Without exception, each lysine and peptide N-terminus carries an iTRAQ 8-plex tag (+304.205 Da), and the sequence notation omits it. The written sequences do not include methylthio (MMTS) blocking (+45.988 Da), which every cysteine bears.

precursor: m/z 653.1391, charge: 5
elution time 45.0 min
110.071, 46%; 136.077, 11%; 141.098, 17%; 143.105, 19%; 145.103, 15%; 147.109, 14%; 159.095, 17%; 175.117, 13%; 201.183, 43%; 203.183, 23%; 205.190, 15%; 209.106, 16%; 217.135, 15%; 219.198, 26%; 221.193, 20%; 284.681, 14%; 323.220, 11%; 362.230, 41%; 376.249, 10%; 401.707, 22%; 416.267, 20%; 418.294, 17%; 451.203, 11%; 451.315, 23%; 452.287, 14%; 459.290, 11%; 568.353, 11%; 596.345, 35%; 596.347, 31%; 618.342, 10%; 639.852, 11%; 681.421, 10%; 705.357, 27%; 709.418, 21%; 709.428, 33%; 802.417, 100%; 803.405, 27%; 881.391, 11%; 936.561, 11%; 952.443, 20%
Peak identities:
ion	m/z
y7	802.417
imm H	110.071
b1	362.230
b3	596.345
b4	709.428
y15-NH3^2+	803.405
y6	705.357
y7^2+	401.707
y3	416.267
imm W	159.095
internal-AH	209.106
y1	175.117
b2	459.290
b10-H2O^2+	639.852
b6	936.561
a3	568.353
Top hit: GPHLVQSDGTVPFWAHAGNAIPSSDQIR
Match probability: 90%
Mods: only the fixed ones
Precursor mass error: -1.3 ppm
Bonds covered: 9 of 27
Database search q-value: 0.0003
Taxon: Homo sapiens
Order not shown by the fragments: V5-Q6, S7-I21, S23-D25, Q26-I27

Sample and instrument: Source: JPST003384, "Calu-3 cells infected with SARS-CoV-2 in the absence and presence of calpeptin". organism=Homo sapiens. Sample details: strain: Calu-3; material: cells. The protein sample was treated with trypsin for digestion. Spectrometer: TripleTOF 5600.